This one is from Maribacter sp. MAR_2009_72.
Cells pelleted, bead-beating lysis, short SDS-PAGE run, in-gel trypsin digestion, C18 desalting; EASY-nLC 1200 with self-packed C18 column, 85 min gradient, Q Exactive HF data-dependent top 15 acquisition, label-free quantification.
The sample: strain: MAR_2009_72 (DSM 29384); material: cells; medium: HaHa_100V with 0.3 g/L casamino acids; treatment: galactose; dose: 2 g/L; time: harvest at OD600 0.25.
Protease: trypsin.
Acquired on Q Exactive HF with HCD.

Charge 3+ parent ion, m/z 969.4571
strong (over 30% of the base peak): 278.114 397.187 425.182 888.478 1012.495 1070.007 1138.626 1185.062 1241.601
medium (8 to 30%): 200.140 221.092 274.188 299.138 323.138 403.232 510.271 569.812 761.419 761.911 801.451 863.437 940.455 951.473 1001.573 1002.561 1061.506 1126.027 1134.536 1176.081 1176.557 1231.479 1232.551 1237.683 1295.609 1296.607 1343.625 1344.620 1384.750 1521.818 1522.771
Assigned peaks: y2 +VR (274.188) | y3 +E (403.232) | y7 (801.451) | y8 +S (888.478) | y9 +I (1001.573) | y10 +H (1138.626) | y10++ (569.812) | y11 +V (1237.683) | y12 +F (1384.750) | y13 +H (1521.818) | y13++ (761.419) | y16++ +NED (940.455) | y18++ +GS (1012.495) | y19++ +D (1070.007) | y20++ +E (1134.536) | y21++ +T (1185.062) | y22++ +I (1241.601) | y24++ +GF (1343.625) | b2 +GY (221.092) | b3 +G (278.114) | b4 +F (425.182) | y19-NH3++ (1061.506) | y20-NH3++ (1126.027) | y21-NH3++ (1176.557) | a4 (397.187)
Ranked matches:
  GYGFITEDGSNEDHFVHISGLIDEVR (99%)
Chemical formula: C128H188N34O44; Monoisotopic mass: 2905.3519 Da; Precursor mass error: -0.8 ppm; Share of listed intensity explained: 80%; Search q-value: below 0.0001; From protein: Cold-shock DNA-binding protein family (SAMN05192540_2206, A0A1H4PAB4); Protein positions: 14-39; Observed mass: 2905.349 Da